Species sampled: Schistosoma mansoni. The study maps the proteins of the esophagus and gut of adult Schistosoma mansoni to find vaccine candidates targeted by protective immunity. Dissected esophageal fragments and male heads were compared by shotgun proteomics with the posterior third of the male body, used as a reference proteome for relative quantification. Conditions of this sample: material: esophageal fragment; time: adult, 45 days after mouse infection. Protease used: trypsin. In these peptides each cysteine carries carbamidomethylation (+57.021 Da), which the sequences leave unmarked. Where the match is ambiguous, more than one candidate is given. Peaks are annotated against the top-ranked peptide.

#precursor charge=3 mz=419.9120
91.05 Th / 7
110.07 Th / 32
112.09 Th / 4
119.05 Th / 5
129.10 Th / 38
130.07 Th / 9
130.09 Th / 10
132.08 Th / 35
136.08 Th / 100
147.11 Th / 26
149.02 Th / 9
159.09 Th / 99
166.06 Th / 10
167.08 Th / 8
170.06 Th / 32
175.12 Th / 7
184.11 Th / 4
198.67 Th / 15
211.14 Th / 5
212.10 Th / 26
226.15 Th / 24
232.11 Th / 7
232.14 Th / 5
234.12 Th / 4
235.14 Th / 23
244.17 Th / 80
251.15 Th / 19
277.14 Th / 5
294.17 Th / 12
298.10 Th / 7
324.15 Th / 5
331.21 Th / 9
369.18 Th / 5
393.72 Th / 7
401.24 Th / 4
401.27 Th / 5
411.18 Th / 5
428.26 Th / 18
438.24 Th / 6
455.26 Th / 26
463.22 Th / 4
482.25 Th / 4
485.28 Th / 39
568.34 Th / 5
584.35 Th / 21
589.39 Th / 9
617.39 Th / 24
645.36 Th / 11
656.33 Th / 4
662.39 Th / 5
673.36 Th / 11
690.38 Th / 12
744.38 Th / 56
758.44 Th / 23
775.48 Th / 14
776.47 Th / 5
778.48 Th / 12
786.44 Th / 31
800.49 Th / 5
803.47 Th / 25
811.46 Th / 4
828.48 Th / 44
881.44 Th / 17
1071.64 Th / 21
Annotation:
147.11,y1 +K
244.17,y2 +P
455.26,y4 +PN
568.34,y5 +I
778.48,y7 +PI
1071.64,y9 +HR
324.15,b2 +WH
690.38,b5 +RPI
803.47,b6 +I
129.10,y1-H2O
130.09,y1-NH3
226.15,y2-H2O
438.24,y4-NH3
463.22,b3-NH3
232.11,b3-NH3 2+
673.36,b5-NH3
786.44,b6-NH3
393.72,b6-NH3 2+
662.39,a5
775.48,a6
110.07,imm. H
112.09,imm. R-NH3
159.09,imm. W
Interpretation: WHRPIIPNPK
Confidence: 0.99
Modified residues: none
Chemical formula: C60H92N18O12
Protein match: SmIrV1 protein (Q04702)
Residues: 347-356
Neutral mass: 1256.714 Da